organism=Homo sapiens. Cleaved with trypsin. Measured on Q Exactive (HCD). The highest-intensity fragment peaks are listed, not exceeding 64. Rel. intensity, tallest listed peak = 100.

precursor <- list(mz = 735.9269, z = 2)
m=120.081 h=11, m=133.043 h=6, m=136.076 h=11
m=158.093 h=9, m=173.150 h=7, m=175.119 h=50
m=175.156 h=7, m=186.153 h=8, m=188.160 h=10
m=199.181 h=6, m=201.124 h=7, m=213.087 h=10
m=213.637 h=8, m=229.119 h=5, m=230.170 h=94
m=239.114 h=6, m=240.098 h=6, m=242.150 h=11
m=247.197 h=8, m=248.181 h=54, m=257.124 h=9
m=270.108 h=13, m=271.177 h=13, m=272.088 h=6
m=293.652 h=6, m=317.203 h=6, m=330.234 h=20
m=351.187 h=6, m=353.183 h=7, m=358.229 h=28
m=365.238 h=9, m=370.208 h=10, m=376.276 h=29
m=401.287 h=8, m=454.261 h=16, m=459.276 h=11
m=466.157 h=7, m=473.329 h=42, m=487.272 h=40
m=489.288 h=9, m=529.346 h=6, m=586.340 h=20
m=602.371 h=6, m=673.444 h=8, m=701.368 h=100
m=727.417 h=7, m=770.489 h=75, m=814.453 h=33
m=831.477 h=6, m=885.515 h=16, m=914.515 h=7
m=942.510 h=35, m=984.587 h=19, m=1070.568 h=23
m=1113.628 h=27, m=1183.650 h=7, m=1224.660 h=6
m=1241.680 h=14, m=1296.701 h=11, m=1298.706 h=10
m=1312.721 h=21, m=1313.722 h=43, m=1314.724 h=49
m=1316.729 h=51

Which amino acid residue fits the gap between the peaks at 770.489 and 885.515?
The gap comes to 115.026. The residue that fits is aspartate (D), residue mass 115.027.

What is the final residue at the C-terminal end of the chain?
R = arginine.

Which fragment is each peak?
158.093 y1-NH3, 175.119 y1, 201.124 internal-EV-CO, 229.119 internal-EV, 230.170 whole tag, 242.150 internal-LQ, 257.124 internal-QQ, 271.177 y2-NH3, 330.234 a1, 358.229 b1, 370.208 internal-LQQ, 401.287 y3, 459.276 a2, 487.272 b2, 529.346 y4, 586.340 b3, 701.368 b4, 727.417 prec-NH3^2+, 770.489 y6, 814.453 b5, 885.515 y7, 914.515 a6, 942.510 b6, 984.587 y8, 1070.568 b7, 1113.628 y9, 1183.650 b8

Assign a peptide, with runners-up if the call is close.
- (+229.16)-QEVDLQQLIR, probability 0.99

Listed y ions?
y1, y3, y4, y6, y7, y8 and y9.

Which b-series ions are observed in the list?
b1, b2, b3, b4, b5, b6, b7 and b8.

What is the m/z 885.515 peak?
The ion y7 accounts for m/z 885.515: the last 7 residues (DLQQLIR), charge 1+.